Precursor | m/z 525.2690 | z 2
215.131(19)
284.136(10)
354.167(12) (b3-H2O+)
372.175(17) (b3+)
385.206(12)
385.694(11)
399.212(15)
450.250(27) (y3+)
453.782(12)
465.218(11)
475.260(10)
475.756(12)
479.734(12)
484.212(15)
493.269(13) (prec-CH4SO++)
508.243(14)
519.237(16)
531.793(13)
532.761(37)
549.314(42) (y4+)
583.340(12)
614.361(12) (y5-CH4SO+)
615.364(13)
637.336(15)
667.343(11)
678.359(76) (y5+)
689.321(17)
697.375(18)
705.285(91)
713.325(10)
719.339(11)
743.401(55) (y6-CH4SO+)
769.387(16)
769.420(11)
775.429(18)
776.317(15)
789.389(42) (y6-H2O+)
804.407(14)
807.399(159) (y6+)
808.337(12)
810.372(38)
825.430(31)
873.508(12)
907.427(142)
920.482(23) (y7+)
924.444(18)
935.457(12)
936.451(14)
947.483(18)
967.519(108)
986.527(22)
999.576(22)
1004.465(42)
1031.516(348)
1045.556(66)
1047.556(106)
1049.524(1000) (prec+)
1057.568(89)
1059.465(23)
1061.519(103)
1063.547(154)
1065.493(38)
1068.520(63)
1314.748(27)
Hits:
1) ELEEVM(+15.99)KR | 0.90
Mods: oxidation on M6
Monoisotopic mass: 1048.5223 Da
Matched intensity: 42%
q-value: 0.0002
Neutral mass: 1048.523 Da
Residues whose order the peaks leave open: M6-R8

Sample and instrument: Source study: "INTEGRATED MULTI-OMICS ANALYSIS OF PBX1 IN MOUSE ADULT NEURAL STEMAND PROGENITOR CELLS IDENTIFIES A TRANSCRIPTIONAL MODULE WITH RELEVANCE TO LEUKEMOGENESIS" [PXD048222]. This one is from Mus musculus. enzyme=trypsin. Acquisition was done on timsTOF Pro 2. The peak lists were processed by MaxQuant, which moves fragments of known charge to their 1+ m/z.